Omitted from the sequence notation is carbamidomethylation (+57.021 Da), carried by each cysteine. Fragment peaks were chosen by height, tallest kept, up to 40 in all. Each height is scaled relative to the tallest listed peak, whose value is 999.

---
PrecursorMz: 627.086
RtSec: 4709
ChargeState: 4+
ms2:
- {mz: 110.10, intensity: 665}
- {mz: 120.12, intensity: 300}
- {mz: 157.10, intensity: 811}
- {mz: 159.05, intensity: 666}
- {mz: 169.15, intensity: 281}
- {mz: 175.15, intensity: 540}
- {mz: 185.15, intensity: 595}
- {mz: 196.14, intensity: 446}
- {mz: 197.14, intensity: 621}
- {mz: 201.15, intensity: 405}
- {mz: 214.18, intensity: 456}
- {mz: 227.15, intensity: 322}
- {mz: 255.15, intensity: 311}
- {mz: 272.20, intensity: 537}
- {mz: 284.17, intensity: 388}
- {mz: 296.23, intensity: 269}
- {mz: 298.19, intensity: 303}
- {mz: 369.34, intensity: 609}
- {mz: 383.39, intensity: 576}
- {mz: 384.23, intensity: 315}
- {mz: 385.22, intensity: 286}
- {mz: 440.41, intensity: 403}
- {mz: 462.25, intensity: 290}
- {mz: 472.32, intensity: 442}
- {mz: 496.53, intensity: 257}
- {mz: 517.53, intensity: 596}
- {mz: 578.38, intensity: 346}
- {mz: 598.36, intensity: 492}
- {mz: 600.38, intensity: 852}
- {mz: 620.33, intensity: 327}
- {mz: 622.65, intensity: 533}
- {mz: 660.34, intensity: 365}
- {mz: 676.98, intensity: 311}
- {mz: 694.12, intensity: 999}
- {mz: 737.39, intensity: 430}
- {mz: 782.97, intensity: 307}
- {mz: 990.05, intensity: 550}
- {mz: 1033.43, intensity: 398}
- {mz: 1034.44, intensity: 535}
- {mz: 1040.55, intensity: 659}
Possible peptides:
#1 QLALTGDEDRLQLEWHQALLR - 90%
Modifications: none; Formula: C110H177N33O34; Monoisotopic mass: 2504.3136 Da; Intensity explained: 47%; Bond coverage: 7 of 20; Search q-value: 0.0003; Neutral mass: 2504.315 Da; Residues the ladder does not order: Q1-L4, G6-E14, A18-L20
Peak identities: 110.10 is immonium H | 157.10 is y1-H2O or b3++ | 159.05 is immonium W | 175.15 is y1 | 214.18 is a2 | 296.23 is b3-NH3 | 369.34 is y6++ | 462.25 is y7++ | 472.32 is y4 | 600.38 is y5 | 622.65 is parent-H2O++++ | 694.12 is y17+++ | 737.39 is y6 | 990.05 is y16++ | 1040.55 is y17++

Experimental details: The biological material was derived from Salmonella phage SPN3US. Recorded for this sample: material: cells; medium: M9CA medium with glucose. Protease used: trypsin. Measured on Orbitrap Fusion Lumos. Fragments were measured at unit resolution, so match them within 0.5 m/z.